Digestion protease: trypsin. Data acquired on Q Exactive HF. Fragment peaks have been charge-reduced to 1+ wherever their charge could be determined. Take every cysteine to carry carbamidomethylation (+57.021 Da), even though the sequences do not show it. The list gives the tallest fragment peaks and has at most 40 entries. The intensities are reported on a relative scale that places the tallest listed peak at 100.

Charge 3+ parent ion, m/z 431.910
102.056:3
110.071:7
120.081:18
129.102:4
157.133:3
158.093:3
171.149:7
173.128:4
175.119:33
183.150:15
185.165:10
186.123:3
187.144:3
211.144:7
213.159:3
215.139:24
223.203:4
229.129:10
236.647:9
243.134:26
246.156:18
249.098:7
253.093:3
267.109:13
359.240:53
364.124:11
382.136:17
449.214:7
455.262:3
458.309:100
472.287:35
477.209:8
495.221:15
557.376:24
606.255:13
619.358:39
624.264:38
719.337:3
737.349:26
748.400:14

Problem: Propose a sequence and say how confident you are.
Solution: EHDIELVVLAR
P(correct): 0.99

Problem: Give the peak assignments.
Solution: 102.056 [a1] | 110.071 [Imm-H] | 158.093 [y1-NH3] | 175.119 [y1] | 185.165 [internal-LV-CO] | 213.159 [internal-LV] | 215.139 [internal-IE-CO] | 229.129 [y2-NH3] | 243.134 [internal-IE] | 246.156 [y2] | 249.098 [b2-H2O] | 253.093 [internal-HD] | 267.109 [b2] | 359.240 [y3] | 364.124 [b3-H2O] | 382.136 [b3] | 458.309 [y4] | 477.209 [b4-H2O] | 495.221 [b4] | 557.376 [y5] | 606.255 [b5-H2O] | 624.264 [b5] | 719.337 [b6-H2O] | 737.349 [b6]

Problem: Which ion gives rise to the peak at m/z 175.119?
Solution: m/z 175.119 = y1; the last residue (R), charge 1+.

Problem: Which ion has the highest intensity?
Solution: m/z 458.309 corresponds to y4, i.e. the last 4 residues (VLAR), charge 1+.